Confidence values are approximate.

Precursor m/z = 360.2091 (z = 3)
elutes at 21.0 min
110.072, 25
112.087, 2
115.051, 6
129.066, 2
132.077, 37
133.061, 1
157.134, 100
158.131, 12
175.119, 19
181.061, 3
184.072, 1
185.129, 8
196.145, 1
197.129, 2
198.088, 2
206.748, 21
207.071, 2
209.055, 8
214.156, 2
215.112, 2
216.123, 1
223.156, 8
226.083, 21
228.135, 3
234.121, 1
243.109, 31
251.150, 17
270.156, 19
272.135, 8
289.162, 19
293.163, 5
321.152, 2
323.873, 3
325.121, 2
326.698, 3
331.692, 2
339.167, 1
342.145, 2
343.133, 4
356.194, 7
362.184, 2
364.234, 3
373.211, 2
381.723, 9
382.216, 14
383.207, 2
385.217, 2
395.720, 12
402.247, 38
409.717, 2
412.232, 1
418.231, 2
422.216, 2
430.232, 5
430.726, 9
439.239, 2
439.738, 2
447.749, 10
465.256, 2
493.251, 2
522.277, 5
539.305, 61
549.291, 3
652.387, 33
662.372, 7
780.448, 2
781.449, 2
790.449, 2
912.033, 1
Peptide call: AINQLHINR (99%)
PTMs: none
Theoretical neutral mass: 1077.6043 Da
Matched intensity: 68%
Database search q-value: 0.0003
From protein: tRNA-splicing endonuclease (endA, Q8U429)
Position in protein: 21-29
Protein's organism: Pyrococcus furiosus
Precursor neutral mass: 1077.605 Da
Explained peaks: 110.07 (H immonium), 112.09 (R-17 immonium), 157.13 (a2), 175.12 (y1), 185.13 (b2), 215.11 (internal-NQ-28), 223.16 (internal-LH-28), 228.14 (internal-IN), 243.11 (internal-NQ), 251.15 (internal-LH), 270.16 (y4^2+), 272.14 (y2-17), 289.16 (y2), 326.70 (y5^2+), 356.19 (internal-INQ), 364.23 (internal-LHI), 382.22 (y6-17^2+), 385.22 (y3-17), 402.25 (y3), 439.24 (y7-17^2+), 439.74 (y7-17^2+ iso1), 447.75 (y7^2+), 493.25 (internal-NQLH), 522.28 (y4-17), 539.31 (y4), 652.39 (y5), 780.45 (y6)

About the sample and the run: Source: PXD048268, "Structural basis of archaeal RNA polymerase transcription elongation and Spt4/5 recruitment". Derived from Pyrococcus furiosus. Conditions of this sample: strain: HisOnly; material: His-tag affinity eluate from cell lysate; genotype: plasmid expressing 6xHis-tag only; treatment: pulldown bait: His-tag only (control); time: 12 hours growth; medium: half-strength SME with yeast extract, peptone, pyruvate; setting: 95 °C, anaerobic. Enzyme used for proteolysis: trypsin. Spectrometer: Q Exactive HF.